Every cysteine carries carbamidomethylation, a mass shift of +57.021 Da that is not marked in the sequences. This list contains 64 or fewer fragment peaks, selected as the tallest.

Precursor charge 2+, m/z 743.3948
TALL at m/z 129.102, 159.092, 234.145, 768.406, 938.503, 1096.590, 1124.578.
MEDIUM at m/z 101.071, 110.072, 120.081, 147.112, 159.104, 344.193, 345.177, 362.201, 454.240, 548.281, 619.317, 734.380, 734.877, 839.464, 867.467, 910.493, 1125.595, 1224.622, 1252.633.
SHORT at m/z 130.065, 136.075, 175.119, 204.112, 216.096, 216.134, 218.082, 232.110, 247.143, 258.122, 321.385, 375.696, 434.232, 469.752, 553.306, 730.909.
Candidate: (+26)-RGVDVSQVAWQSK - tentative
Precursor neutral mass: 1484.775 Da
Peaks accounted for:
| m/z | ion |
|---|---|
| 101.07 | immonium Q |
| 129.10 | y1-H2O+ |
| 147.11 | y1+ |
| 159.09 | immonium W |
| 216.10 | int(SQ) |
| 216.13 | y2-H2O+ |
| 234.15 | y2+ |
| 258.12 | int(AW) |
| 344.19 | y3-H2O+ |
| 345.18 | y3-NH3+ |
| 362.20 | y3+ |
| 375.70 | b7-H2O++ |
| 434.23 | b8++ |
| 454.24 | b4+ |
| 469.75 | b9++ |
| 548.28 | y4+ |
| 553.31 | b5+ |
| 619.32 | y5+ |
| 734.38 | prec-H2O++ |
| 734.88 | prec-NH3++ |
| 768.41 | b7+ |
| 867.47 | b8+ |
| 938.50 | b9+ |
| 1096.59 | a10+ |
| 1124.58 | b10+ |
| 1252.63 | b11+ |

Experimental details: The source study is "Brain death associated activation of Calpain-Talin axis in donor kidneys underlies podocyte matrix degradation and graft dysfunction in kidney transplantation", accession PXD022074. Source species: Homo sapiens. Digested with trypsin. For these measurements the instrument was Q Exactive HF.